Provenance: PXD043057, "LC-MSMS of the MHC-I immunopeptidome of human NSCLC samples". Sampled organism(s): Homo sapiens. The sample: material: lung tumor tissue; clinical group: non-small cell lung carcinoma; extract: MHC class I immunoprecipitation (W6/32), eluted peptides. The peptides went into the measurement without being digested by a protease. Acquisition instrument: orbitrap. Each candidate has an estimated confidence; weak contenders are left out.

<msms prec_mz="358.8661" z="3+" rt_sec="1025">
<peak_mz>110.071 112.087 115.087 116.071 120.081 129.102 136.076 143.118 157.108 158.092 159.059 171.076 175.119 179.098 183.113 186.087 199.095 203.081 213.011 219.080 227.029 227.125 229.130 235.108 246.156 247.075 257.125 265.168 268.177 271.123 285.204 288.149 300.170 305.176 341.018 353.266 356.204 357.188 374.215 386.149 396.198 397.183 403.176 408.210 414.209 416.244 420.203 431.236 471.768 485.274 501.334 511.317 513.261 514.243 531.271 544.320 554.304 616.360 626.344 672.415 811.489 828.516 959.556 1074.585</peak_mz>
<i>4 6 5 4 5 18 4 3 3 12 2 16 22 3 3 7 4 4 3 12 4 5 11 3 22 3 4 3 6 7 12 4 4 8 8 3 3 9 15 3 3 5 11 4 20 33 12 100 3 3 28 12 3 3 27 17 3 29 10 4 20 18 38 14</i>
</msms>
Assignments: 175.119 = y1, 246.156 = y2, 374.215 = y3, 431.236 = y4, 544.320 = y5, 672.415 = y6, 828.516 = y7, 959.556 = y8, 247.075 = b2, 403.176 = b3, 531.271 = b4, 157.108 = y1-H2O, 158.092 = y1-NH3, 229.130 = y2-NH3, 356.204 = y3-H2O, 357.188 = y3-NH3, 179.098 = y3-NH3 2+, 414.209 = y4-NH3, 811.489 = y7-NH3, 471.768 = y8-NH3 2+, 386.149 = b3-NH3, 513.261 = b4-H2O, 514.243 = b4-NH3, 626.344 = b5-H2O, 219.080 = a2, 1074.585 = precursor, 186.087 = internal-GQ, 257.125 = internal-GQA, 285.204 = internal-RK, 288.149 = internal-MR, 416.244 = internal-MRK, 112.087 = immonium R-NH3
Top candidate: DMRKIGQAR, confident, 99%
Molecular formula: C43H79N17O13S | Precursor error: +0.1 ppm | Share of listed intensity explained: 68% | Cleavages seen: 8 of 8 | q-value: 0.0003 | Source protein: Pre-mRNA-processing factor 6 (PRPF6, O94906) | Residues the ladder does not order: none